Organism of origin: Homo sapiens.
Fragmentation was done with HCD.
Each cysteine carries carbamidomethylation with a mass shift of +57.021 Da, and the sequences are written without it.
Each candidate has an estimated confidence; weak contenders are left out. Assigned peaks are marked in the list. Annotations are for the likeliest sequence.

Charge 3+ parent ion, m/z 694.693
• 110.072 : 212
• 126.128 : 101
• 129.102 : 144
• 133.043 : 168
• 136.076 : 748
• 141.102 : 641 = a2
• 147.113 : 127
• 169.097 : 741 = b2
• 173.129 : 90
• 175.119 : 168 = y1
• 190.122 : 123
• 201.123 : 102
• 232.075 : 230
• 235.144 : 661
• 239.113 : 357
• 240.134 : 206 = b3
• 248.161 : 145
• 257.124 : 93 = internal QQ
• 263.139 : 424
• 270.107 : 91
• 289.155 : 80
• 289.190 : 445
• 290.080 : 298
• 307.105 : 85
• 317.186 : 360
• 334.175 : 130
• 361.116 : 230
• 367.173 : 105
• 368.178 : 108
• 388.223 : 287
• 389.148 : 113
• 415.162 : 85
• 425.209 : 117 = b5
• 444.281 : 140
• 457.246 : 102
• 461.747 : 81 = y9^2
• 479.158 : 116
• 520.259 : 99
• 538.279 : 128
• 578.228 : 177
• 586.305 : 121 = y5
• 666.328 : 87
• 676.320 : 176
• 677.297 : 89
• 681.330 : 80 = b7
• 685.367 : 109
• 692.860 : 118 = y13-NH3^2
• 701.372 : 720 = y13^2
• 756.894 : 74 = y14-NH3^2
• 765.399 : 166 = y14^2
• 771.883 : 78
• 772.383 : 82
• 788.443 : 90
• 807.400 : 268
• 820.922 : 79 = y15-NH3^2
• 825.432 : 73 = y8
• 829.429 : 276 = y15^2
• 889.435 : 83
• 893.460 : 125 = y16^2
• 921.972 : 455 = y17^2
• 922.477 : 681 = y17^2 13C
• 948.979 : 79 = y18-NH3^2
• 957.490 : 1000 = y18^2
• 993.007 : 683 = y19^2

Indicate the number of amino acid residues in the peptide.
Its length is 20 residues.

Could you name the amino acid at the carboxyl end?
Arginine, R.

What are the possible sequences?
PAAGQQQPPREPPAAPGAWR
Estimated confidence: firm, 99%
Alternatives: none

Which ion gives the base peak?
m/z 957.490 represents y18^2, namely the last 18 residues (AGQQQPPREPPAAPGAWR), charge 2+.

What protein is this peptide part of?
Protein-lysine 6-oxidase (LOX, P28300), residues 24 to 43.

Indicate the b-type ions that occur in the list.
b2, b3, b5 and b7.

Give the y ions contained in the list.
y1, y5, y8, y9, y13, y14, y15, y16, y17, y18 and y19.